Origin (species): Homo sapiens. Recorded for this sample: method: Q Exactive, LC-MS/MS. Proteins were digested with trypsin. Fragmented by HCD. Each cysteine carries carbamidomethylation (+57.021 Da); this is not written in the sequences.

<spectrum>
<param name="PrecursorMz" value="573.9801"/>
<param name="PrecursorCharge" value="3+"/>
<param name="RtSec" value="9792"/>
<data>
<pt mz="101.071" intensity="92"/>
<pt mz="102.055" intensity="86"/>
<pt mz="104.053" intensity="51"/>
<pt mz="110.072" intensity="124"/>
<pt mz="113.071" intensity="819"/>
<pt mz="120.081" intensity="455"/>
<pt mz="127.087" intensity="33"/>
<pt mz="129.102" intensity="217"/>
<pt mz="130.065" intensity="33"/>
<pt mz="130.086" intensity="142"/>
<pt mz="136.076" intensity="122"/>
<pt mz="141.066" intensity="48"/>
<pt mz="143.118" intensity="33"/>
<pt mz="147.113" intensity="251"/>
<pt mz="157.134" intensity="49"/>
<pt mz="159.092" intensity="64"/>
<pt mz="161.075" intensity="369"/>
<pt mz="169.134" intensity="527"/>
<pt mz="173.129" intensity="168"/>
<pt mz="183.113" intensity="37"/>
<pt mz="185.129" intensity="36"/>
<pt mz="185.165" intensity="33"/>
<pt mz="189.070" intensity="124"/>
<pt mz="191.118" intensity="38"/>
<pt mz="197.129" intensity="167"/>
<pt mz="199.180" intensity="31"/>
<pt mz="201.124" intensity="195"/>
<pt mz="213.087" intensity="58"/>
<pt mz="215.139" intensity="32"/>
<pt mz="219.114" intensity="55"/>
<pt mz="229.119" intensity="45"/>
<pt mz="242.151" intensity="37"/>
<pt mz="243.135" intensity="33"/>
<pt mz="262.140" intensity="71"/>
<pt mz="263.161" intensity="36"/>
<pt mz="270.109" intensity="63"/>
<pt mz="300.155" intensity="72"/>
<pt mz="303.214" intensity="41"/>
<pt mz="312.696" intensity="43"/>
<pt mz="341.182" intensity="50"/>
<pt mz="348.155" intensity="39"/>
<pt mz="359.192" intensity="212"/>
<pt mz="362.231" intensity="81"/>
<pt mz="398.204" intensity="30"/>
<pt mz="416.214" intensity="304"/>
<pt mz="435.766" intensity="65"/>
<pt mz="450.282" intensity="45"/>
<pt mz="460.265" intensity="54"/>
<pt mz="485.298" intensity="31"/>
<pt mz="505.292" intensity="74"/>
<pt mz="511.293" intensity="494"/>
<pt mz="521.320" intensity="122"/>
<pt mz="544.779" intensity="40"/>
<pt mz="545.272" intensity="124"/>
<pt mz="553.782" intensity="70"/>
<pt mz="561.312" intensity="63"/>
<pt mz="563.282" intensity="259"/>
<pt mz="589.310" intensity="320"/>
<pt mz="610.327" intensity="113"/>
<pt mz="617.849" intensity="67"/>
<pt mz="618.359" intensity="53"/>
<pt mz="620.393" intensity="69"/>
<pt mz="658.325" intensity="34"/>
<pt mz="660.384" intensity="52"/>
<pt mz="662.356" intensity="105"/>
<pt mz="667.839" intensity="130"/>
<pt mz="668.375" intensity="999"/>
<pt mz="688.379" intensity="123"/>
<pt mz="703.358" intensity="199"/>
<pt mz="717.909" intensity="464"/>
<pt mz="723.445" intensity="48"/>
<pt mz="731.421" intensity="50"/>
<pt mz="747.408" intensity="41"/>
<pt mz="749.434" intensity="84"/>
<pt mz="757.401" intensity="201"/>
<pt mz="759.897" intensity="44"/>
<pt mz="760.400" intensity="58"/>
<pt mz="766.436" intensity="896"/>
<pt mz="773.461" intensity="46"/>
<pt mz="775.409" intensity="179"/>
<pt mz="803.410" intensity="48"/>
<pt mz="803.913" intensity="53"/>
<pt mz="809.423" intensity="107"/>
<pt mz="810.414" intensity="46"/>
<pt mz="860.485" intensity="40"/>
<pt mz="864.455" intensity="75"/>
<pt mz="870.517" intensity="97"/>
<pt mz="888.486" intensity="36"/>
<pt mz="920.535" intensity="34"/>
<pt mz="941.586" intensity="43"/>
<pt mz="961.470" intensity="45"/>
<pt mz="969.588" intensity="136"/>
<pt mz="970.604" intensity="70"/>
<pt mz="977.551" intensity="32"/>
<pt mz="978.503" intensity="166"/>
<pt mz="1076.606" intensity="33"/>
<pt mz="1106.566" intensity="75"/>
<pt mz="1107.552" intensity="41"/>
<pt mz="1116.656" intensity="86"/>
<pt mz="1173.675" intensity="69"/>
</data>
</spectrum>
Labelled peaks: 147.11: y1, 262.14: y2, 359.19: y3, 416.21: y4, 563.28: y5, 662.36: y6, 809.42: y7, 617.85: y11^2, 668.38: y12^2, 717.91: y13^2, 766.44: y14^2, 511.29: y14^3, 189.07: b2, 129.10: y1-18, 130.09: y1-17, 341.18: y3-18, 398.20: y4-18, 545.27: y5-18, 161.08: a2, 270.11: int. GPD, 104.05: imm(M), 120.08: imm(F)
Suggested sequence: GMPVTARVVFVFGPDK, 99%
Elemental formula: C80H126N20O20S
Calculated mass: 1718.9178 Da
Precursor error: +0.4 ppm
Explained intensity: 46%
Bond coverage: 11 of 15
Source protein: Peroxiredoxin-6 (PRDX6, P30041)
Precursor neutral mass: 1718.918 Da